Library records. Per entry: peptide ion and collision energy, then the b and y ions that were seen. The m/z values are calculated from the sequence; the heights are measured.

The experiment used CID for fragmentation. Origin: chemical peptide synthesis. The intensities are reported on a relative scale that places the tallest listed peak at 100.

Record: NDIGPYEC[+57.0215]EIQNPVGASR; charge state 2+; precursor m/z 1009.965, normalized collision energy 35
333.188 4 y(3)+
343.161 5 b(3)+
390.210 29 y(4)+
400.183 2 b(4)+
489.278 3 y(5)+
586.331 87 y(6)+
660.299 3 b(6)+
700.374 66 y(7)+
761.851 1 y(13)++
789.341 6 b(7)+
810.378 47 y(14)++
828.432 47 y(8)+
838.888 100 y(15)++
895.431 61 y(16)++
941.516 24 y(9)+
949.372 5 b(8)+
952.944 8 y(17)++
1070.559 15 y(10)+
1078.415 8 b(9)+
1191.499 13 b(10)+
1230.590 34 y(11)+
1319.557 20 b(11)+
1359.632 17 y(12)+
1433.600 27 b(12)+
1522.695 2 y(13)+
1530.653 1 b(13)+
1619.748 9 y(14)+
1629.721 12 b(14)+
1676.770 20 y(15)+
1686.743 3 b(15)+
1757.780 7 b(16)+
1844.812 3 b(17)+

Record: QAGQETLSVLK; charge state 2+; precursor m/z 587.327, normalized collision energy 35
200.103 8 b(2)+
257.124 13 b(3)+
260.197 39 y(2)+
359.265 21 y(3)+
385.183 5 b(4)+
446.297 91 y(4)+
459.269 6 y(8)++
487.779 23 y(9)++
514.226 7 b(5)+
523.298 4 y(10)++
559.381 55 y(5)+
615.273 1 b(6)+
660.429 98 y(6)+
728.357 4 b(7)+
789.472 100 y(7)+
815.389 2 b(8)+
914.458 4 b(9)+
917.530 6 y(8)+
974.552 51 y(9)+
1027.542 7 b(10)+
1045.589 4 y(10)+

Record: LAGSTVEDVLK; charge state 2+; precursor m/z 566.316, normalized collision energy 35
185.128 14 b(2)+
242.150 6 b(3)+
260.197 3 y(2)+
329.182 6 b(4)+
359.265 4 y(3)+
402.229 2 y(7)++
430.230 4 b(5)+
474.292 9 y(4)+
509.774 5 y(10)++
529.298 6 b(6)+
603.335 24 y(5)+
658.341 2 b(7)+
702.403 28 y(6)+
773.368 3 b(8)+
803.451 32 y(7)+
872.436 3 b(9)+
890.483 10 y(8)+
947.504 100 y(9)+
985.520 5 b(10)+
1018.542 12 y(10)+

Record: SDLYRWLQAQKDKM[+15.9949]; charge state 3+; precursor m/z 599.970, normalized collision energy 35
203.066 10 b(2)+
294.148 13 y(2)+
316.150 10 b(3)+
318.161 2 b(5)++
368.687 13 y(6)++
409.175 13 y(3)+
411.201 6 b(6)++
432.716 13 y(7)++
467.743 15 b(7)++
479.214 4 b(4)+
489.258 8 y(8)++
531.772 15 b(8)++
537.270 31 y(4)+
567.291 12 b(9)++
582.298 19 y(9)++
631.320 4 b(10)++
635.315 15 b(5)+
660.348 31 y(10)++
665.329 19 y(5)+
736.366 75 y(6)+
741.880 63 y(11)++
752.881 38 b(12)++
798.422 100 y(12)++
816.928 71 b(13)++
821.394 25 b(6)+
855.935 15 y(13)++
864.424 19 y(7)+
934.478 38 b(7)+
977.508 2 y(8)+
1062.537 15 b(8)+
1133.574 8 b(9)+
1261.632 6 b(10)+

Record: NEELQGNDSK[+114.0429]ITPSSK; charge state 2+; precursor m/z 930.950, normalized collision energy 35
321.177 8 y(3)+
373.135 27 b(3)+
418.230 96 y(4)+
481.269 2 y(8)++
486.219 18 b(4)+
519.277 100 y(5)+
595.804 5 y(10)++
614.278 10 b(5)+
615.273 5 b(10)++
632.361 27 y(6)+
671.299 9 b(6)+
671.815 2 b(11)++
688.344 8 y(12)++
744.886 25 y(13)++
770.866 9 b(13)++
785.342 5 b(7)+
809.408 23 y(14)++
814.382 4 b(14)++
857.898 9 b(15)++
874.499 46 y(7)+
900.369 26 b(8)+
961.531 33 y(8)+
987.401 8 b(9)+
1076.558 18 y(9)+
1190.601 18 y(10)+
1229.539 22 b(10)+
1247.623 92 y(11)+
1342.623 75 b(11)+
1375.681 25 y(12)+
1443.671 69 b(12)+
1488.765 8 y(13)+
1617.808 2 y(14)+
1627.756 2 b(14)+
1714.788 3 b(15)+

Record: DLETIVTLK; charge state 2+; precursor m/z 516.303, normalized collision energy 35
229.118 39 b(2)+
260.197 3 y(2)+
358.161 21 b(3)+
361.245 25 y(3)+
402.247 5 y(7)++
459.209 13 b(4)+
460.313 30 y(4)+
572.293 11 b(5)+
573.397 19 y(5)+
671.361 16 b(6)+
674.445 59 y(6)+
772.409 3 b(7)+
803.487 100 y(7)+
885.493 2 b(8)+

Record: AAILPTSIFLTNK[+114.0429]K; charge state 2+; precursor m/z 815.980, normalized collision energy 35
256.166 11 b(3)+
369.250 8 b(4)+
389.251 3 y(2)+
466.302 1 b(5)+
503.294 8 y(3)+
567.350 1 b(6)+
604.341 16 y(4)+
631.859 62 y(10)++
654.382 4 b(7)+
688.401 39 y(11)++
717.425 12 y(5)+
742.927 1 b(13)++
744.943 7 y(12)++
767.466 5 b(8)+
780.461 2 y(13)++
864.494 29 y(6)+
914.535 4 b(9)+
977.578 8 y(7)+
1027.619 4 b(10)+
1064.610 7 y(8)+
1128.666 2 b(11)+
1165.658 5 y(9)+
1262.710 100 y(10)+
1375.794 4 y(11)+
1484.847 2 b(13)+

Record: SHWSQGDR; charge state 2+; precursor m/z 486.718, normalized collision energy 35
175.119 6 y(1)+
225.098 51 b(2)+
347.167 4 y(3)+
399.662 3 b(7)++
411.178 23 b(3)+
443.202 14 y(7)++
475.226 5 y(4)+
498.210 1 b(4)+
562.258 36 y(5)+
626.268 3 b(5)+
748.337 100 y(6)+
798.317 8 b(7)+

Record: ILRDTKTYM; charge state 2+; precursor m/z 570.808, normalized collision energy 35
227.175 2 b(2)+
313.122 28 y(2)+
322.160 1 y(5)++
364.227 7 b(6)++
383.277 5 b(3)+
414.169 19 y(3)+
457.724 5 y(7)++
496.282 50 b(8)++
498.303 37 b(4)+
514.266 8 y(8)++
542.264 23 y(4)+
599.351 9 b(5)+
643.312 17 y(5)+
727.446 100 b(6)+
758.339 2 y(6)+
828.494 27 b(7)+
914.440 5 y(7)+
991.557 4 b(8)+

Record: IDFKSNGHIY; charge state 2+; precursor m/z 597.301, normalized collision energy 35
182.081 6 y(1)+
229.118 8 b(2)+
295.165 14 y(2)+
296.160 2 b(5)++
376.187 2 b(3)+
409.711 3 y(7)++
432.224 3 y(3)+
450.222 62 b(8)++
483.246 100 y(8)++
489.246 5 y(4)+
504.282 3 b(4)+
506.764 81 b(9)++
540.759 18 y(9)++
690.321 22 y(6)+
705.357 2 b(6)+
762.378 2 b(7)+
818.416 6 y(7)+
899.437 30 b(8)+
965.484 12 y(8)+
1012.521 9 b(9)+
1080.511 2 y(9)+

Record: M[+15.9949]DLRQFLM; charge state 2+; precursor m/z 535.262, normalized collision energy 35
263.070 9 b(2)+
376.154 43 b(3)+
404.231 18 y(6)++
410.211 4 y(3)+
460.737 100 b(7)++
461.744 24 y(7)++
660.313 4 b(5)+
694.370 52 y(5)+
807.382 24 b(6)+
920.466 36 b(7)+
922.482 2 y(7)+